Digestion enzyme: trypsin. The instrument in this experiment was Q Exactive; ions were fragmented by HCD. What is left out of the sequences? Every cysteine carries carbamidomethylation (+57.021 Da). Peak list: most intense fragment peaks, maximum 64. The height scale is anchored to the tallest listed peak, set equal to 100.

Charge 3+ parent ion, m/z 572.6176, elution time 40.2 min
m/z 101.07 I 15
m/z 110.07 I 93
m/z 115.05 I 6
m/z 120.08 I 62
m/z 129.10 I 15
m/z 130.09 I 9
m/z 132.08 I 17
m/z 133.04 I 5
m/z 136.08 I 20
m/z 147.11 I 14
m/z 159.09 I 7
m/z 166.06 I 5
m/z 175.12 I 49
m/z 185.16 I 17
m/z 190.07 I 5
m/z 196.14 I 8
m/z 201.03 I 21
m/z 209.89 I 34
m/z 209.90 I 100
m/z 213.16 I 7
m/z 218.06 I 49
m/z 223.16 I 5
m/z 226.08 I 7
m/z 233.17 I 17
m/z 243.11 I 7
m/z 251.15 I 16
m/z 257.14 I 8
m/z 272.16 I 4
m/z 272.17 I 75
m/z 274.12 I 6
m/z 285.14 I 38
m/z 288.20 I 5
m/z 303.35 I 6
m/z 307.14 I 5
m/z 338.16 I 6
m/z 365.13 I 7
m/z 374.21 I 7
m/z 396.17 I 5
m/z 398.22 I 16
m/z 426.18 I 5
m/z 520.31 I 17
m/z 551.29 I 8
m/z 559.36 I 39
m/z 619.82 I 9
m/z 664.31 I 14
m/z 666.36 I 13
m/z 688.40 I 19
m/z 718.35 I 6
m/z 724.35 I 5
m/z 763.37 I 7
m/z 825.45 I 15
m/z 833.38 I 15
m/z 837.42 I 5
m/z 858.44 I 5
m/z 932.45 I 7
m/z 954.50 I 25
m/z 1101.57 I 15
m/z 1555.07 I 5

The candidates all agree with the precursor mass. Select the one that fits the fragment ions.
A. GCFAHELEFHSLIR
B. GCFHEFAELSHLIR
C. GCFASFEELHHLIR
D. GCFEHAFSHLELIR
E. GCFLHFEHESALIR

E
Matching the b and y ions to the spectrum gives 4 for A, 4 for B, 4 for C, 4 for D and 11 for E.

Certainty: 0.99
Assigned peaks:
110.07	immonium H
120.08	immonium F
218.06	b2
175.12	y1
559.36	y5
954.50	y8
688.40	y6
398.22	internal-FLH
1101.57	y9
825.45	y7
619.82	y10++
551.29	y9++
365.13	b3
190.07	a2
288.20	y2
133.04	immonium C(cam)
272.16	internal-SAL